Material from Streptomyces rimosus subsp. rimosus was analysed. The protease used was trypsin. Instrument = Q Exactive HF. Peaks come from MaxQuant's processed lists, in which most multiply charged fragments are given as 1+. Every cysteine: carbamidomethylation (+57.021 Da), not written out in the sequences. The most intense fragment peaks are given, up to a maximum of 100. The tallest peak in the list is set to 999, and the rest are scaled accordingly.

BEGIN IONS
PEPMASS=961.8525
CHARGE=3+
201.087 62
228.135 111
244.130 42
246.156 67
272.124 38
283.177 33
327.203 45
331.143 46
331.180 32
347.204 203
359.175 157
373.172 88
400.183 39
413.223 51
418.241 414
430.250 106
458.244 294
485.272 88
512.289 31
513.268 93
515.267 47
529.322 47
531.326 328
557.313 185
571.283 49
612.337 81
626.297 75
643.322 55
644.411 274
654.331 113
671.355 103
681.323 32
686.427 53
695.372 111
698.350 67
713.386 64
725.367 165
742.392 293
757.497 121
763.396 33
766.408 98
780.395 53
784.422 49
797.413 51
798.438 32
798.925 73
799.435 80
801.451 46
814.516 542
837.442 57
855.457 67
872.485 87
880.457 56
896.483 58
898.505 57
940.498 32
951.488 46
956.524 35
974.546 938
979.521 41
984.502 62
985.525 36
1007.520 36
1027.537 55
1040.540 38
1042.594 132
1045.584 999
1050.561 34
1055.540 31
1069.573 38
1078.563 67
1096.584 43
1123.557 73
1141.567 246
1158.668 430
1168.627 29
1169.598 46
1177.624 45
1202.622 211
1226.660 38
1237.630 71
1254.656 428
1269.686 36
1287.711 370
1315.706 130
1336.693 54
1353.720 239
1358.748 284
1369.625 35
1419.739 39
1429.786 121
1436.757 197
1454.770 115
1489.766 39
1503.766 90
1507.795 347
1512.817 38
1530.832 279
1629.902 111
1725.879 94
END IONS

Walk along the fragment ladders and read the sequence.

Taking the precursor at m/z 961.8525 with its charge of 3+, we get a neutral mass of 2882.536 Da.

y ladder, read from the C-terminal end, beginning with water plus a proton (19.018):
y2 246.156: +227.138 = perhaps A + R, or L/I + N, or Q + V (order unknown)
y3 347.204: +101.048 = T
y4 418.241: +71.037 = A
y5 531.326: +113.085 = L/I
y6 644.411: +113.085 = L/I
y7 757.497: +113.086 = L/I
y8 814.516: +57.019 = G
y9 974.546: +160.030 = C(+57.02)
y10 1045.584: +71.038 = A
y11 1158.668: +113.084 = L/I
y12 1287.711: +129.043 = E
y13 1358.748: +71.037 = A
y14 1429.786: +71.038 = A
y15 1530.832: +101.046 = T
y16 1629.902: +99.070 = V
From: last y ion; to: whole peptide (MH+); difference: 1253.64 = a gap that this step does not resolve

b series, read from the N-terminus, beginning at a proton (1.007):
b(n) 228.135: +227.128 = perhaps A + R, or L/I + N, or Q + V (order unknown)
b(n) 359.175: +131.040 = M
b(n) 458.244: +99.069 = V
b(n) 557.313: +99.069 = V
b(n) 671.355: +114.042 = N
b(n) 742.392: +71.037 = A
b(n) 940.498: +198.106 = perhaps P + T (order unknown)
b(n) 1141.567: +201.069 = perhaps N + S (order unknown)
b(n) 1254.656: +113.089 = L/I
b(n) 1353.720: +99.064 = V
b(n) 1454.770: +101.050 = T
b(n) 1725.879: +271.109 = perhaps D + R (order unknown)

From these steps alone: [227.128]MVVNA[198.106][201.069]LVTAAELACGLLLAT[227.138]. Leu and Ile weigh the same, so both are written L.

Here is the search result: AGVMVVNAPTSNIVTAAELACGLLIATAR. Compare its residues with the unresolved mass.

- AGV: calculated 227.127, observed 227.128
- PT: calculated 198.100, observed 198.106
- SN: calculated 201.075, observed 201.069
- AR: calculated 227.138, observed 227.138
Total: 2882.536 Da calculated, 2882.536 Da from the precursor.

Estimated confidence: high, 99%
Peak identities:
246.156 → y2
347.204 → y3
418.241 → y4
531.326 → y5
644.411 → y6
757.497 → y7
814.516 → y8
974.546 → y9
1045.584 → y10
1158.668 → y11
1287.711 → y12
1358.748 → y13
1429.786 → y14
1530.832 → y15
1629.902 → y16
228.135 → b3
359.175 → b4
458.244 → b5
557.313 → b6
671.355 → b7
742.392 → b8
940.498 → b10
1141.567 → b12
1254.656 → b13
1353.720 → b14
1454.770 → b15
1725.879 → b18
1512.817 → y15-18
654.331 → b7-17
725.367 → b8-17
1123.557 → b12-18
1237.630 → b13-17
1336.693 → b14-17
1436.757 → b15-18
1507.795 → b16-18
331.180 → a4
430.250 → a5
1226.660 → a13
201.087 → int AE
244.130 → int TAA
272.124 → int AAE
327.203 → int NIV
331.143 → int CGL
373.172 → int TAAE
400.183 → int PTSN
513.268 → int PTSNI
612.337 → int PTSNIV